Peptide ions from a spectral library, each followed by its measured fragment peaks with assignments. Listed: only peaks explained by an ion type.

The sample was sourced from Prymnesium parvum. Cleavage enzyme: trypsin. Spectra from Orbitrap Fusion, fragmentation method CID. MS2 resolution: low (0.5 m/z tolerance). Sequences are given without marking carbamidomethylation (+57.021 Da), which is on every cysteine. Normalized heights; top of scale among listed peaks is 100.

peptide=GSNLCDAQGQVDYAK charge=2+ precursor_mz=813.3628
'259.2' '7' b3+
'344.2' '12' a4+
'372.2' '16' b4+
'381.4' '13' y3+
'496.3' '53' y4+
'497.2' '13' y4+ iso1
'515.2' '20' b5-NH3+
'532.2' '9' b5+
'595.3' '34' y5+
'629.2' '7' b6-H2O+
'647.2' '14' b6+
'684.4' '9' y12++
'700.2' '8' b7-H2O+
'701.2' '12' b7-NH3+
'718.3' '17' b7+
'723.4' '10' y6+
'741.4' '7' y13++
'780.4' '100' y7+
'781.4' '33' y7+ iso1
'804.7' '41' p-H2O++
'829.3' '12' b8-NH3+
'846.3' '27' b8+
'847.4' '13' b8+ iso1
'908.5' '30' y8+
'909.5' '18' y8+ iso1
'979.5' '30' y9+
'980.5' '16' y9+ iso1
'1014.5' '11' b10-NH3+
'1031.5' '15' b10+
'1094.5' '34' y10+
'1095.5' '19' y10+ iso1
'1113.4' '8' b11-NH3+
'1130.4' '34' b11+
'1245.6' '12' b12+
'1254.6' '62' y11+
'1255.5' '31' y11+ iso1
'1367.7' '8' y12+
'1408.6' '17' b13+
'1479.7' '9' b14+
Reliability: 0.99

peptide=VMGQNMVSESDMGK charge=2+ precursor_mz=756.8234
'231.2' '8' b2+
'317.2' '9' y3-H2O+
'335.2' '35' y3+
'416.2' '14' b4+
'450.2' '18' y4+
'513.2' '20' b5-NH3+
'530.2' '21' b5+
'537.3' '75' y5+
'633.3' '15' a6+
'641.8' '43' y12++
'644.2' '32' b6-NH3+
'661.3' '30' b6+
'666.3' '27' y6+
'707.4' '19' y13++
'735.3' '15' y7-H2O+
'743.4' '29' b7-NH3+
'747.8' '33' p-H2O++
'852.4' '100' y8+
'959.4' '7' b9-NH3+
'976.4' '12' b9+
'983.5' '42' y9+
'1097.6' '78' y10+
'1178.5' '11' b11+
'1282.6' '86' y12+
'1309.5' '12' b12+
Reliability: 0.99

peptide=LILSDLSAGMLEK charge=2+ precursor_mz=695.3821
'199.3' '34' a2+
'227.2' '96' b2+
'276.2' '21' y2+
'340.3' '40' b3+
'389.3' '34' y3+
'399.3' '35' a4+
'520.3' '40' y4+
'542.3' '32' b5+
'577.4' '95' y5+
'648.4' '58' y6+
'655.4' '41' b6+
'686.9' '100' p-H2O++
'735.4' '77' y7+
'742.5' '25' b7+
'796.5' '19' b8-NH3+
'848.6' '25' y8+
'963.6' '36' y9+
'1001.5' '18' b10+
'1050.6' '51' y10+
'1163.6' '56' y11+
Reliability: 0.99

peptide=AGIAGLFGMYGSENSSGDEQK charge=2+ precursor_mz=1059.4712
'370.2' '6' b5+
'386.2' '5' y3-H2O+
'455.3' '15' a6+
'483.3' '12' b6+
'576.3' '7' y5+
'612.2' '6' b7-H2O+
'630.4' '15' b7+
'663.3' '16' y6+
'687.4' '6' b8+
'750.3' '18' y7+
'790.4' '11' a9+
'800.5' '8' b9-H2O+
'818.7' '8' y15++
'864.3' '15' y8+
'894.4' '5' y17-H2O++
'903.4' '7' y17++
'938.8' '4' y18++
'953.6' '9' a10+
'963.4' '10' b10-H2O+
'981.4' '29' b10+
'993.6' '9' y9+
'995.3' '4' y19++
'1010.5' '5' a11+
'1020.5' '6' b11-H2O+
'1038.5' '8' b11+
'1050.3' '10' p-H2O++
'1080.5' '24' y10+
'1137.5' '70' y11+
'1236.7' '6' b13-H2O+
'1254.7' '7' b13+
'1300.6' '69' y12+
'1368.6' '5' b14+
'1431.6' '22' y13+
'1455.5' '13' b15+
'1471.5' '8' y14-NH3+
'1488.6' '100' y14+
'1524.6' '4' b16-H2O+
'1635.7' '51' y15+
'1805.9' '6' y17+
'1843.7' '5' b19+
Reliability: 0.99

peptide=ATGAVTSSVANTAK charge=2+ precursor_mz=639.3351
'273.2' '22' a4+
'283.0' '17' b4-H2O+
'301.1' '54' b4+
'319.2' '25' y3+
'372.2' '37' a5+
'382.3' '47' b5-H2O+
'400.2' '100' b5+
'433.3' '53' y4+
'483.2' '47' b6-H2O+
'501.3' '42' b6+
'502.3' '18' b6+ iso1
'504.2' '56' y5+
'570.3' '19' b7-H2O+
'603.3' '38' y6+
'604.3' '65' y13++
'630.4' '15' p-H2O++
'690.4' '37' y7+
'774.4' '19' b9+
'777.4' '63' y8+
'878.4' '81' y9+
'960.4' '17' y10-NH3+
'977.6' '32' y10+
Reliability: 0.99